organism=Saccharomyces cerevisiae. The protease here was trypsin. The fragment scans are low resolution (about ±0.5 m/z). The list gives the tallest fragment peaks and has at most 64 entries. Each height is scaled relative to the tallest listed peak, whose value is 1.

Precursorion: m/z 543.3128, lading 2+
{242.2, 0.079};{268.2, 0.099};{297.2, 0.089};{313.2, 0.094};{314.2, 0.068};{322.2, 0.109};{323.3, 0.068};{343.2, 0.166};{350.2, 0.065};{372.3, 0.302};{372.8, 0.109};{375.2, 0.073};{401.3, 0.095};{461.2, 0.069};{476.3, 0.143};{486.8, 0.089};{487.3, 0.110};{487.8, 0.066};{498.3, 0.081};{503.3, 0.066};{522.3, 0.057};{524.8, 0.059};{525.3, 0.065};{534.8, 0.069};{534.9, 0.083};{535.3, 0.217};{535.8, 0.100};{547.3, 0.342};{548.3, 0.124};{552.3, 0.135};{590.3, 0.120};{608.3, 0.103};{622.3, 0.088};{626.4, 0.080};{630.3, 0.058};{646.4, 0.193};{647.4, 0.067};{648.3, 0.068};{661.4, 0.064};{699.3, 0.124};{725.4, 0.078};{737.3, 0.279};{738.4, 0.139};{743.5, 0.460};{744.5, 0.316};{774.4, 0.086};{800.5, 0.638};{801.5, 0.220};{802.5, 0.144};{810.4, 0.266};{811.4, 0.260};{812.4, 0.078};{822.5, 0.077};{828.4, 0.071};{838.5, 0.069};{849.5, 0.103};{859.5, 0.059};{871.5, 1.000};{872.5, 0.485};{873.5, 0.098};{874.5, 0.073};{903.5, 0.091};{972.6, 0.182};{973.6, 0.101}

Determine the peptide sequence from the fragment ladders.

The precursor is at m/z 543.3128, its charge is 2+, and its neutral mass is 1084.611 Da.

y ions: C-terminus first, starting mass water plus a proton (19.018):
y? 375.2: +356.2 = a gap of unknown composition
y? 476.3: +101.1 = T
y? 547.3: +71.0 = A
y? 646.4: +99.1 = V
y? 743.5: +97.1 = P
y? 800.5: +57.0 = G
y? 871.5: +71.0 = A
y? 972.6: +101.1 = T
From the last y ion to the intact peptide (MH+): 113.0 = L/I

Sequence with mass gaps: LTAGPVAT[356.2]. I and L are not distinguished.

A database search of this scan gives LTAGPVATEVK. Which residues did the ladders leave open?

EVK weighs 356.206, for the gap of 356.2.
Peptide mass: 1084.613 Da (calculated).

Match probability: 0.99
Peak identities: 871.5 y9; 800.5 y8; 872.5 y9 iso1; 743.5 y7; 547.3 y5; 372.3 y7 2+; 801.5 y8 iso1; 646.4 y6; 972.6 y10; 343.2 b4; 476.3 y4; 548.3 y5 iso1; 973.6 y10 iso1; 268.2 b3-H2O; 486.8 y10 2+; 725.4 y7-H2O; 822.5 b9-H2O; 375.2 y3; 647.4 y6 iso1